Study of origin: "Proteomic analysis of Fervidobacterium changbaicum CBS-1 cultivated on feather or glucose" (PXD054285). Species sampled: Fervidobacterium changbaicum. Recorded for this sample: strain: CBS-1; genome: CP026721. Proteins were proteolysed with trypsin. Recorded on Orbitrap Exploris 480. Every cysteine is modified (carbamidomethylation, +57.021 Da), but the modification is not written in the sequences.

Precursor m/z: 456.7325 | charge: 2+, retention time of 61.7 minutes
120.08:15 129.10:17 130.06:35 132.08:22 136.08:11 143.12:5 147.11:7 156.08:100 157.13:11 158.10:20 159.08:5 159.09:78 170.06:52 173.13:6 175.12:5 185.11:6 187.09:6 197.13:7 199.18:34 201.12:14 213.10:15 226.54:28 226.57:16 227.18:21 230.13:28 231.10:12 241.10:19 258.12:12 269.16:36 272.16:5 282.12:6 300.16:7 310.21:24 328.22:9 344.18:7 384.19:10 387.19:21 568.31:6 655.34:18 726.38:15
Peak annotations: 156.08 [y1], 159.09 [W immonium], 230.13 [a2], 258.12 [b2], 269.16 [y2], 300.16 [LAD internal], 384.19 [y3], 387.19 [SLAD internal], 568.31 [y5], 655.34 [y6], 726.38 [y7]
Call: WASLADIH
Conf.: 0.50
Other contenders: WASLADLH, probability 0.50
Observed mass: 911.450 Da